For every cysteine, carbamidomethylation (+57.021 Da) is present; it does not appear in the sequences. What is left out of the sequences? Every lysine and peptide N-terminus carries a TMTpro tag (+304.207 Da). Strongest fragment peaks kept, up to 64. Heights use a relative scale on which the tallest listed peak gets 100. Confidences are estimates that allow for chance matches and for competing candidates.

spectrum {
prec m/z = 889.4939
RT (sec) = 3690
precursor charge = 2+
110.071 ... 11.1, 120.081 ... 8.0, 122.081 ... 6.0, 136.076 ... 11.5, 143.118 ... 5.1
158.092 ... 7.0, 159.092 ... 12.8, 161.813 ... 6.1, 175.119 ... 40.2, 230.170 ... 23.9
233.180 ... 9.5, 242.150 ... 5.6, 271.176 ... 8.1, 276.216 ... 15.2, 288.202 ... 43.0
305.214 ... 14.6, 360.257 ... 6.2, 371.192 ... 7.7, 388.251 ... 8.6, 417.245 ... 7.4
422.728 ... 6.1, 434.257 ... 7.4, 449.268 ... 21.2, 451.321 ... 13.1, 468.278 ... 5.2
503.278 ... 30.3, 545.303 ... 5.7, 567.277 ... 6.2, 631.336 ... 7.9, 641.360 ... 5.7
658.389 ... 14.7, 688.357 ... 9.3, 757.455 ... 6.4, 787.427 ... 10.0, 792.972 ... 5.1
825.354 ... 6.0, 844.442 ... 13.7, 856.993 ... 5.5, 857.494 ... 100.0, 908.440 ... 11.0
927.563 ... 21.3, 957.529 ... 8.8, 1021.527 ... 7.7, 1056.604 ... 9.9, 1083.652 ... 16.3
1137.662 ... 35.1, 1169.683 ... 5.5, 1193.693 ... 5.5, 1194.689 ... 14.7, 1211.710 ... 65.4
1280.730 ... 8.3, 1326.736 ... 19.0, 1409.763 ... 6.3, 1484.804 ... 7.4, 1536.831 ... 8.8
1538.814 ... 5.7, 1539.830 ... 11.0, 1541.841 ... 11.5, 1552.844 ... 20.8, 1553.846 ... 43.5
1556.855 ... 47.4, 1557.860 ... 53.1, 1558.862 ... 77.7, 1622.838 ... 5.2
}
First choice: M[+15.9949]DQGVGLVLQELR - 99%
Error: +0.2 ppm
Bonds covered: 11 of 12
Source protein: N-sulphoglucosamine sulphohydrolase (SGSH, P51688)
Protein's organism: Homo sapiens
Observed mass: 1776.973 Da
Order not shown by the fragments: G4-V5
Explained peaks: {"y1-NH3+": 158.092, "y1+": 175.119, "y2-NH3+": 271.176, "y2+": 288.202, "whole tag": 305.214, "int. LQE": 371.192, "y3+": 417.245, "b2-CH4SO+": 503.278, "y4+": 545.303, "b2+": 567.277, "b3-CH4SO+": 631.336, "y5-NH3+": 641.360, "y5+": 658.389, "b4-CH4SO+": 688.357, "y6+": 757.455, "b5-CH4SO+": 787.427, "b6-CH4SO+": 844.442, "prec-CH4SO++": 857.494, "b6+": 908.440, "y8+": 927.563, "b7-CH4SO+": 957.529, "b7+": 1021.527, "b8-CH4SO+": 1056.604, "y10+": 1083.652, "b9-CH4SO+": 1169.683, "y11-H2O+": 1193.693, "y11-NH3+": 1194.689, "y11+": 1211.710, "y12+": 1326.736}

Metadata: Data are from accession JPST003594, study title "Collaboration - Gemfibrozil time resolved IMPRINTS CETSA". The sample was taken from Homo sapiens. PC3 cells treated with gemfibrozil or DMSO, heat-challenged at several temperatures, soluble proteins digested, TMT16 labelled and pooled per temperature, fractionated offline, analysed on a Q Exactive. Experimental condition: strain: PC3; fraction: 7. Proteolysis: trypsin. Data were collected with HCD fragmentation on Q Exactive.